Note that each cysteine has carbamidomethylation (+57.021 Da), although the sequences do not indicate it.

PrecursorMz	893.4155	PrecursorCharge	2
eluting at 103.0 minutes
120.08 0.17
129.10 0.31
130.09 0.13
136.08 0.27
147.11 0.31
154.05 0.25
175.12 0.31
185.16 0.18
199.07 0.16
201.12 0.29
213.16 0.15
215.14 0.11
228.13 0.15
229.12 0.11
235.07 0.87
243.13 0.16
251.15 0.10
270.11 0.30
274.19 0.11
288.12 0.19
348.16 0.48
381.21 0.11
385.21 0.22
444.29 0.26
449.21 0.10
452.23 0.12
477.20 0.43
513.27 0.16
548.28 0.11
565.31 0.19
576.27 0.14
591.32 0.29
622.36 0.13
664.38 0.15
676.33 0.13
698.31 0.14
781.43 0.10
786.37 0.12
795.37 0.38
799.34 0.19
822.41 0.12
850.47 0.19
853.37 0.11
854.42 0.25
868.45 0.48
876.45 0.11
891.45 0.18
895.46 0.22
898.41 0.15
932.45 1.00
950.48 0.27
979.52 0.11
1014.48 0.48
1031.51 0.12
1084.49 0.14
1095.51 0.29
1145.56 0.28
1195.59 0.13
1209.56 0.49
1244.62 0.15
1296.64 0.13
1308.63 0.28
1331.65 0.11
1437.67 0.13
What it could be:
- NNCTTSEDSLVLYNR (80%)
Neutral mass: 1784.816 Da
Fragment matches: 175.12: y1, 452.23: y3, 565.31: y4, 664.38: y5, 979.52: y8, 1195.59: y10, 1296.64: y11, 548.28: y4-17, 136.08: immonium Y

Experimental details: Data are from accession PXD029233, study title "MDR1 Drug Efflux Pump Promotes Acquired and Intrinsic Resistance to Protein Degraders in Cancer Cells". The sample analysed here came from Homo sapiens. Conditions of this sample: strain: SUM159; material: cancer cells; resistance: MZ1-resistant; extract: total proteome. Cleavage enzyme: trypsin. Which fragmentation method? HCD.